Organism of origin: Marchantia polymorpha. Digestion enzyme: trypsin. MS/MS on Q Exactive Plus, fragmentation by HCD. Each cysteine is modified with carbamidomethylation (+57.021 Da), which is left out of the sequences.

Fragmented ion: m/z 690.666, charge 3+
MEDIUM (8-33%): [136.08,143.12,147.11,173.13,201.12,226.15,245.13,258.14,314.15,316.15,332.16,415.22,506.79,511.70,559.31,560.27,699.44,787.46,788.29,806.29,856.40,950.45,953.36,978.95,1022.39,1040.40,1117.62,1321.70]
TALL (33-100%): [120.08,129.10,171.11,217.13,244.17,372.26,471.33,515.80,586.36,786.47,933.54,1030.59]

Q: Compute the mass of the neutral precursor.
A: Mass (neutral) 2068.976 Da, computed as (m/z − 1.00728) × 3.

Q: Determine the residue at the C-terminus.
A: It is lysine (K).

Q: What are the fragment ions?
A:
| m/z | ion |
|---|---|
| 147.11 | y1 +K |
| 244.17 | y2 +P |
| 372.26 | y3 +K |
| 471.33 | y4 +V |
| 586.36 | y5 +D |
| 699.44 | y6 +I |
| 786.47 | y7 +S |
| 933.54 | y8 +F |
| 1030.59 | y9 +P |
| 515.80 | y9++ |
| 1117.62 | y10 +S |
| 559.31 | y10++ |
| 856.40 | y15++ |
| 950.45 | y17++ +ST |
| 978.95 | y18++ +G |
| 171.11 | b2 +LG |
| 258.14 | b3 +S |
| 806.29 | b8 |
| 953.36 | b9 +F |
| 1040.40 | b10 +S |
| 129.10 | y1-H2O |
| 226.15 | y2-H2O |
| 506.79 | y9-H2O++ |
| 788.29 | b8-H2O |
| 1022.39 | b10-H2O |
| 143.12 | a2 |
| 173.13 | int. SI-CO |
| 201.12 | int. SI |
| 217.13 | int. PF-CO |
| 245.13 | int. PF |
| 314.15 | int. FSP-H2O |
| 316.15 | int. SID |
| 332.16 | int. FSP |
| 415.22 | int. SIDV |
| 560.27 | int. PFSID |
| 120.08 | immonium F |

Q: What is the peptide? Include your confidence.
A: LGSTDDCGFSPFSIDVKPK
Chance of being right: 99%

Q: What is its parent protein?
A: Cobalamin-independent methionine synthase MetE C-terminal/archaeal domain-containing protein (MARPO_0028s0065, A0A2R6X9I8), residues 334 to 352.

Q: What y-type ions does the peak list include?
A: y1, y2, y3, y4, y5, y6, y7, y8, y9, y10, y15, y17 and y18.